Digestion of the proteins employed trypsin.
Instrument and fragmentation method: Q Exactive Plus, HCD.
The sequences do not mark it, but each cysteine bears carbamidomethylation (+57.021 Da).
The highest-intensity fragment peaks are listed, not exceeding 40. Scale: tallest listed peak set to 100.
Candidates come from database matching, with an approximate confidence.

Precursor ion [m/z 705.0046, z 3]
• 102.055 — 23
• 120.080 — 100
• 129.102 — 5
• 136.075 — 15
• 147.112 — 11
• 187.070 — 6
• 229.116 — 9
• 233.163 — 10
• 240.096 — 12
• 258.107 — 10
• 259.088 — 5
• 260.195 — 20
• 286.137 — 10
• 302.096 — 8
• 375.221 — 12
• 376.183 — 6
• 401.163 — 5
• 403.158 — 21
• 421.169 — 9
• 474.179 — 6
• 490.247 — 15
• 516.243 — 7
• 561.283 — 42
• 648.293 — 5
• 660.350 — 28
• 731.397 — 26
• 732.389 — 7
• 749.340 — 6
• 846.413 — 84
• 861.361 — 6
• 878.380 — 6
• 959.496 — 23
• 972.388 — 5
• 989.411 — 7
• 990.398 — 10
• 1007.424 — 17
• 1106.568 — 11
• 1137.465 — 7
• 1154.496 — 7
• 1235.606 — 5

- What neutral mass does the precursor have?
  Result 2111.992 Da; calc: (m/z − 1.00728) × 3.

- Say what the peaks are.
    147.112 y1
  260.195 y2
  375.221 y3
  490.247 y4
  561.283 y5
  660.350 y6
  846.413 y8
  959.496 y9
  1106.568 y10
  1235.606 y11
  258.107 b2
  421.169 b3
  648.293 b5
  749.340 b6
  878.380 b7
  1007.424 b8
  1154.496 b9
  129.102 y1-H2O
  240.096 b2-H2O
  403.158 b3-H2O
  516.243 b4-H2O
  861.361 b7-NH3
  989.411 b8-H2O
  990.398 b8-NH3
  1137.465 b9-NH3
  102.055 a1
  187.070 DA internal
  229.116 ID internal
  286.137 DAV internal
  302.096 ADD internal
  376.183 FID internal
  401.163 VADD internal
  474.179 NTEE internal
  120.080 imm. F
  136.075 imm. Y

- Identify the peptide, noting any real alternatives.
  - EQYLNTEEFIDAVADDLK | high, 99%

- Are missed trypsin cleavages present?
  No missed sites.